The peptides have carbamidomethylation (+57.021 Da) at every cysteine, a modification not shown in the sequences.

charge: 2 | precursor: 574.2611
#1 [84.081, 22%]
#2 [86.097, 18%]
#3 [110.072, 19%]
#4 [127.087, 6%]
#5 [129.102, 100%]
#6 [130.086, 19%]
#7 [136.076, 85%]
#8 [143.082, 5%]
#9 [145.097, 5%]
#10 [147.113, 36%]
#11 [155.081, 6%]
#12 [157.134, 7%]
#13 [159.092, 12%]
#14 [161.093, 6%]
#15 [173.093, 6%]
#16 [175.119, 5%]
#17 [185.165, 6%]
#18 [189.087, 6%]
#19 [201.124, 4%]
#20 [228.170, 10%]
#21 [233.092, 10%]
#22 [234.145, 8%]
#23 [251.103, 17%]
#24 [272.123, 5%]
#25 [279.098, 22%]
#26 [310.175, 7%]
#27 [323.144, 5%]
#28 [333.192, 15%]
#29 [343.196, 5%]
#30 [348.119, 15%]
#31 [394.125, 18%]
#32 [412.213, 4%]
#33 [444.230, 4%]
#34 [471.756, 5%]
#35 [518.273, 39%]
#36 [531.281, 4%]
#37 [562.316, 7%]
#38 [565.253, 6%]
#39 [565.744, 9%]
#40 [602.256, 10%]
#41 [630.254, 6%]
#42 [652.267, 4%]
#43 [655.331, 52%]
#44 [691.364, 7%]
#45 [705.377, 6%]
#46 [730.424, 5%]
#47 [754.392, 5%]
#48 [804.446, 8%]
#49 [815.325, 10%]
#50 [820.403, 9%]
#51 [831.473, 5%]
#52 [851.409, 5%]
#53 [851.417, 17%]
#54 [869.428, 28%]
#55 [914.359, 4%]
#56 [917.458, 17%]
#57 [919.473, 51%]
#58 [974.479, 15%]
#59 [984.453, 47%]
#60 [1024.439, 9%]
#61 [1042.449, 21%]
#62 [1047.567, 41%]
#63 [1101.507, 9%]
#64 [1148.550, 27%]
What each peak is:
- Imm-K-NH3, 84.081
- Imm-H, 110.072
- y1-H2O, 129.102
- y1-NH3, 130.086
- Imm-Y, 136.076
- y1, 147.113
- Imm-W, 159.092
- a2, 251.103
- b2, 279.098
- int. HGQ, 323.144
- y2, 333.192
- b3, 394.125
- y4, 518.273
- parent-H2O++, 565.253
- parent-NH3++, 565.744
- a5, 602.256
- b5, 630.254
- y5, 655.331
- b7, 815.325
- y7-H2O, 851.417
- y7, 869.428
- y8, 984.453
Rank 1: YDS[Formyl]VHGQWK, probability 90%
Mods: formylation on S3 | Calculated mass: 1146.5094 Da | Cleavages seen: 7 of 8 | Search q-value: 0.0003 | Observed mass: 1146.508 Da | Order taken from the database: G6-Q7

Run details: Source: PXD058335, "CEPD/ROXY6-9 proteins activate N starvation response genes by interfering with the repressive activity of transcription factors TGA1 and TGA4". Source organism: Arabidopsis thaliana. Conditions of this sample: strain: Col-0; material: root; treatment: biotin 150 µM, 1 h; extract: streptavidin pull-down of biotinylated proteins. Enzymatic digestion was performed using trypsin. Measurements were performed with Q Exactive HF as the instrument. Note that fragments of known charge are reported as if singly charged.